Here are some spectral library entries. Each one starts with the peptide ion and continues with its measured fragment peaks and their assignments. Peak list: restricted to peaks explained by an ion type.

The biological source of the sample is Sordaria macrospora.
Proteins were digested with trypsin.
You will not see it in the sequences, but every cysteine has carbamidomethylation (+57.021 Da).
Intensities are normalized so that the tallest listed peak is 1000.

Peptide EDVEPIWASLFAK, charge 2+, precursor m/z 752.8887
(120.079;104) <Imm-F>;
(129.102;60) <y1-H2O>;
(147.112;68) <y1>;
(159.092;74) <Imm-W>;
(183.149;248) <int. PI-CO>;
(211.144;112) <int. PI>;
(217.082;60) <a2>;
(218.149;61) <y2>;
(227.066;123) <b2-H2O>;
(229.118;117) <int. VE>;
(245.076;501) <b2>;
(326.135;157) <b3-H2O>;
(344.145;208) <b3>;
(365.217;89) <y3>;
(397.221;55) <int. PIW>;
(468.260;59) <int. PIWA>;
(478.303;64) <y4>;
(555.290;62) <int. PIWAS>;
(565.330;149) <y5>;
(636.372;241) <y6>;
(822.451;540) <y7>;
(935.536;125) <y8>;
(1032.588;1000) <y9>;
(1143.630;53) <y10-H2O>;
(1161.632;140) <y10>
Reliability: 99%

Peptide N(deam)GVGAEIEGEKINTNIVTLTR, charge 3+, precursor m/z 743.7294
(173.056;168) <b2>;
(175.119;105) <y1>;
(215.139;80) <int. TL>;
(243.134;97) <int. EI>;
(258.109;176) <int. GAE>;
(272.122;128) <b3>;
(276.166;84) <y2>;
(371.192;70) <int. GAEI>;
(372.185;154) <a5>;
(389.251;82) <y3>;
(400.182;184) <b5>;
(490.297;502) <y4>;
(511.213;107) <b6-H2O>;
(529.222;194) <b6>;
(589.366;821) <y5>;
(702.453;267) <y6>;
(816.492;321) <y7>;
(917.540;367) <y8>;
(979.528;143) <y18^2+>;
(1031.586;1000) <y9>;
(1144.675;685) <y10>;
(1272.758;201) <y11>;
(1458.815;85) <y13>;
(1569.852;104) <y14-H2O>
Reliability: 98%

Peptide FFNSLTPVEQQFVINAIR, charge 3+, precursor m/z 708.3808
(169.134;187) <int. PV-CO>;
(175.119;163) <y1>;
(197.128;152) <int. PV>;
(202.082;48) <int. NS>;
(257.125;54) <int. QQ>;
(262.119;44) <int. FN>;
(267.150;243) <a2>;
(288.203;73) <y2>;
(295.144;103) <b2>;
(315.165;45) <int. NSL>;
(326.171;172) <int. PVE>;
(359.240;51) <y3>;
(409.187;63) <b3>;
(416.214;43) <int. NSLT>;
(427.217;48) <int. TPVE>;
(454.231;124) <int. PVEQ>;
(473.283;335) <y4>;
(582.287;185) <int. PVEQQ>;
(586.366;764) <y5>;
(685.435;846) <y6>;
(692.339;109) <b6-H2O>;
(693.327;106) <b6-NH3>;
(710.347;127) <b6>;
(729.352;69) <int. PVEQQF>;
(832.502;1000) <y7>;
(943.532;83) <y8-NH3>;
(960.559;456) <y8>;
(1088.622;226) <y9>;
(1200.642;81) <y10-NH3>;
(1217.673;130) <y10>;
(1413.782;126) <y12>
Reliability: 99%

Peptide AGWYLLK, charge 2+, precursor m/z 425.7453
(84.081;107) <Imm-K-NH3>;
(86.097;162) <Imm-L/I>;
(101.071;274) <a2>;
(129.066;462) <b2>;
(129.102;182) <y1-H2O>;
(130.086;195) <y1-NH3>;
(136.076;75) <Imm-Y>;
(147.113;396) <y1>;
(159.092;1000) <Imm-W>;
(216.113;111) <int. GW-CO>;
(242.187;81) <y2-H2O>;
(244.108;272) <int. GW>;
(249.160;83) <int. YL-CO>;
(260.197;383) <y2>;
(277.155;249) <int. YL>;
(315.145;61) <b3>;
(322.155;114) <int. WY-CO>;
(350.149;190) <int. WY>;
(353.202;359) <y5-NH3^2+>;
(361.718;22) <y5^2+>;
(373.281;263) <y3>;
(407.171;250) <int. GWY>;
(463.232;114) <int. WYL>;
(520.255;103) <int. GWYL>;
(536.344;610) <y4>;
(722.427;169) <y5>;
(779.447;201) <y6>
Reliability: 99%

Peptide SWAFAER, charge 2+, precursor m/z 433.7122
(120.081;40) <Imm-F>;
(158.093;27) <y1-NH3>;
(175.119;186) <y1>;
(191.117;43) <int. AF-CO>;
(201.087;32) <int. AE>;
(219.113;43) <int. AF>;
(246.123;646) <a2>;
(274.118;337) <b2>;
(287.134;34) <y2-NH3>;
(290.150;15) <int. AFA>;
(304.161;15) <y2>;
(345.155;24) <b3>;
(358.172;51) <y3-NH3>;
(375.199;100) <y3>;
(381.680;29) <y6-NH3^2+>;
(505.241;23) <y4-NH3>;
(522.267;294) <y4>;
(576.277;14) <y5-NH3>;
(593.303;1000) <y5>
Reliability: 99%